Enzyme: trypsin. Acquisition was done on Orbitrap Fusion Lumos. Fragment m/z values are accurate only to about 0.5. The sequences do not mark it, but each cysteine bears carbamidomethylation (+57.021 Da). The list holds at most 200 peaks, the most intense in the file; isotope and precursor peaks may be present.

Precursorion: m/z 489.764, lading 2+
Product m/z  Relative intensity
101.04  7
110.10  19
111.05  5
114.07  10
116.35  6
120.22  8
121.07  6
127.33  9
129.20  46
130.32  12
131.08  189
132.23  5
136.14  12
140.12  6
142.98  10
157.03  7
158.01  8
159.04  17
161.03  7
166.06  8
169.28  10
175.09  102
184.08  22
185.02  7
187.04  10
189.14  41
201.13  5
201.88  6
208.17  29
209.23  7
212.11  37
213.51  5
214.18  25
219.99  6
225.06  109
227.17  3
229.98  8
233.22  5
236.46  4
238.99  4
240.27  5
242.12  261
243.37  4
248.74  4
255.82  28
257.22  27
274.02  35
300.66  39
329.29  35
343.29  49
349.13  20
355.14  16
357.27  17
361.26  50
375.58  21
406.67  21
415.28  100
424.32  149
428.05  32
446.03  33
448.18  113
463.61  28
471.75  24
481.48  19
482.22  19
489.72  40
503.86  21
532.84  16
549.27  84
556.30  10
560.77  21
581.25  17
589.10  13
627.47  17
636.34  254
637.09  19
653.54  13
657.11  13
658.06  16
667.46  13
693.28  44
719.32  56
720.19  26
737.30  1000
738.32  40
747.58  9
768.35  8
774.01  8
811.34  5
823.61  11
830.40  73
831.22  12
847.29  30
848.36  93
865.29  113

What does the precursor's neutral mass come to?
The m/z less the proton mass (1.00728), all multiplied by 2, is 977.513 Da.

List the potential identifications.
- IQTSTSSVR, 0.99

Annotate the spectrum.
y(1) at 175.09, a(2) at 214.18, b(2)-NH3 at 225.06, b(2) at 242.12, y(2)-NH3 at 257.22, y(2) at 274.02, y(3) at 361.26, y(8)-H2O²⁺ at 424.32, y(4) at 448.18, y(5) at 549.27, y(6) at 636.34, y(7)-H2O at 719.32, y(7)-H2O 13C at 720.19, y(7) at 737.30, y(7) 13C at 738.32, y(8)-NH3 at 848.36, y(8) at 865.29